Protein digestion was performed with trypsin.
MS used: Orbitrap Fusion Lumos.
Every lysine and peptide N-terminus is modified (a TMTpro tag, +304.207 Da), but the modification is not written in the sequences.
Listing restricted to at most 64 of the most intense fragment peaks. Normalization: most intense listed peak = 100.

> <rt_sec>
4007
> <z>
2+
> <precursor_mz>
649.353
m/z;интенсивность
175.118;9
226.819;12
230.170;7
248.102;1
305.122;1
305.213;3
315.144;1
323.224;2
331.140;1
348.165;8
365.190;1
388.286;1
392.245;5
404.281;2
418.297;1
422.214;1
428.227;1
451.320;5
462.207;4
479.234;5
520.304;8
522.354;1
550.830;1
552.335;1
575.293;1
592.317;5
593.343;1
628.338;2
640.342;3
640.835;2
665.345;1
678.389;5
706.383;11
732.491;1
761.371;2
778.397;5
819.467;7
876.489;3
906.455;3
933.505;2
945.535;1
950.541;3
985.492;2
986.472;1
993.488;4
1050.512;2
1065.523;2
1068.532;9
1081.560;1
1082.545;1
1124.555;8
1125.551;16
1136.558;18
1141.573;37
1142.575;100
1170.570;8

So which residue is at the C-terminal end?
Residue: arginine (R).

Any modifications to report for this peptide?
Yes, it carries oxidation to kynurenine on W7.

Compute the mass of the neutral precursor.
Take the m/z, subtract 1.00728, multiply what remains by 2, and you get 1296.691 Da.

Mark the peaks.
175.118: y1, 305.122: internal GGW[+3.9949], 305.213: intact tag, 348.165: y2-17, 365.190: y2, 392.245: b1, 422.214: y3, 428.227: internal QWL, 462.207: y4-17, 479.234: y4, 520.304: b2, 575.293: y5-17, 592.317: y5, 640.342: parent-18(2+), 640.835: parent-17(2+), 678.389: a3, 706.383: b3, 761.371: y6-17, 778.397: y6, 819.467: b4, 876.489: b5, 906.455: y7, 933.505: b6

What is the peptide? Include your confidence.
SQWLGGW[+3.9949]R
Probability correct: 0.90

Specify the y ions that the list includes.
y1, y2, y3, y4, y5, y6 and y7.